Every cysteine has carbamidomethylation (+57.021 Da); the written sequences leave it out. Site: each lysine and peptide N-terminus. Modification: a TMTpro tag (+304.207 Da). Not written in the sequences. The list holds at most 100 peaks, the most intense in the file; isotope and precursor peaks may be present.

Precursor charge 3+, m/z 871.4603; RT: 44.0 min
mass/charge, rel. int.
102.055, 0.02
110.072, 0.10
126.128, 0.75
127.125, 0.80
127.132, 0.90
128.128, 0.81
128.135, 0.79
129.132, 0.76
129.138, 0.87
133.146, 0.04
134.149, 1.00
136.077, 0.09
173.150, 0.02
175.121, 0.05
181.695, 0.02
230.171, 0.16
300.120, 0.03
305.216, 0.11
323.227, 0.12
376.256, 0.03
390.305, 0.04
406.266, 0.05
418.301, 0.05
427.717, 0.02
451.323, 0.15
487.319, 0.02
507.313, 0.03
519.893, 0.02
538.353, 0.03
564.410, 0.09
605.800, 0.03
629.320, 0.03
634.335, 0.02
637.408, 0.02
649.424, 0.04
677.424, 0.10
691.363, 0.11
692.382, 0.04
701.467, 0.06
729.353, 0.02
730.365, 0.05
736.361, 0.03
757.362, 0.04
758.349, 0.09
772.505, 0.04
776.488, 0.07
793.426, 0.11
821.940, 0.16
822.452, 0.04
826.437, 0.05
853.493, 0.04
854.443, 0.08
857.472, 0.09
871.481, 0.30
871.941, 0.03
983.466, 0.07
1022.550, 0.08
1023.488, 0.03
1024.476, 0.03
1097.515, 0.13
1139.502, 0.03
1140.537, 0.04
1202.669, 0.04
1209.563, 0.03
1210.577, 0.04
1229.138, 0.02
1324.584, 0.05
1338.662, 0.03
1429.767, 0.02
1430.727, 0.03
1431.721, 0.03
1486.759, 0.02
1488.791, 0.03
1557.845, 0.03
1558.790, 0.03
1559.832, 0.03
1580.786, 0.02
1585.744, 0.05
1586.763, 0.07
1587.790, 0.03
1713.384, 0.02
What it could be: {"AEEGYENLLSPSDMAHIK": 0.99}
Modified residues: only the fixed ones | Molecular formula: C102[13C]14H184N24[15N]4O37S | Error: +5.4 ppm | Protein: Alpha-2-macroglobulin receptor-associated protein (Lrpap1, P55302) | Protein positions: 199-216 | Measured neutral mass: 2611.359 Da
Interpreted peaks:
451.323,y1
564.410,y2
701.467,y3
772.505,y4
1202.669,y8
376.256,b1
634.335,b3
691.363,b4
854.443,b5
983.466,b6
1097.515,b7
1210.577,b8
826.437,a5
300.120,PSD internal
102.055,E immonium
110.072,H immonium
136.077,Y immonium
305.216,whole tag
126.128,reporter ion
127.125,reporter ion
127.132,reporter ion
128.128,reporter ion
128.135,reporter ion
129.132,reporter ion
129.138,reporter ion
133.146,reporter ion
134.149,reporter ion

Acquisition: The biological material was derived from Mus musculus. Sample details: material: medial prefrontal cortex. Cleaved with trypsin. Measurements were performed with Orbitrap Fusion Lumos as the instrument.